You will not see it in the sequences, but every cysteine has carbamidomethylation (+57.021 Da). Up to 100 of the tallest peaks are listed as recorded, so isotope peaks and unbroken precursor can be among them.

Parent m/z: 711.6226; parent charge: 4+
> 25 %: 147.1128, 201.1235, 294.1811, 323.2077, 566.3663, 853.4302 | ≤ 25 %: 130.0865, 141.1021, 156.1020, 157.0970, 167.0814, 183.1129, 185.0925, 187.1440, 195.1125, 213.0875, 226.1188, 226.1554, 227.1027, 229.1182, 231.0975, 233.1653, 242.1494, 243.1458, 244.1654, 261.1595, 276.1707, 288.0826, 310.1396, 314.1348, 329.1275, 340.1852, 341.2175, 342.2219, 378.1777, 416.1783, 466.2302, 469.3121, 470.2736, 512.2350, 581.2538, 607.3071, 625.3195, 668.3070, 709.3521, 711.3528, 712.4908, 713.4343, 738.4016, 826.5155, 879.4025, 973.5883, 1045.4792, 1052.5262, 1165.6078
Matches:
- DLPPDTTLLDLQNNKITEIKDGDFK: probable
Calculated mass: 2842.4600 Da
Precursor error: +0.4 ppm
Explained intensity: 57%
Backbone bonds with an ion: 9 of 24
Protein's organism: Equus caballus
Observed mass: 2842.461 Da
Order taken from the database: D1-L2, P3-L8, L9-K15, T17-I19, G22-D23
Peak annotations: 130.0865 is y1-NH3+, 147.1128 is y1+, 185.0925 is int(PD-CO), 195.1125 is int(PP), 201.1235 is a2+, 213.0875 is int(PD), 229.1182 is b2+, 231.0975 is int(TE), 242.1494 is int(LQ), 243.1458 is int(NK), 276.1707 is y2-H2O+, 288.0826 is int(DGD), 294.1811 is y2+, 310.1396 is int(PPD), 314.1348 is int(PDT), 416.1783 is int(KDGD), 466.2302 is y4+, 470.2736 is int(NNKI), 512.2350 is int(PPDTT), 581.2538 is y5+, 625.3195 is int(PPDTTL), 709.3521 is y6+, 853.4302 is b8+, 1052.5262 is y9+, 1165.6078 is y10+
Apparently also in the isolation window: CPAPELPGGPSVFIFPPKPK/3 at m/z 712.38, with 244.1654 is y2+, 329.1275 is b3+, 469.3121 is y4+, 566.3663 is y5+, 668.3070 is b6+, 713.4343 is y6+, 826.5155 is y7+, 879.4025 is b9+, 973.5883 is y8+

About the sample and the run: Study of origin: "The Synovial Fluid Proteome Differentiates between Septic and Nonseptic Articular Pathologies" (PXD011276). Species: Equus caballus. Sample conditions: material: synovial fluid; health: healthy; collection: post mortem, abattoir; extract: ProteoMiner low-abundance protein enrichment, on-bead tryptic digest. For digestion, trypsin was used. Mass spectrometer: Q Exactive.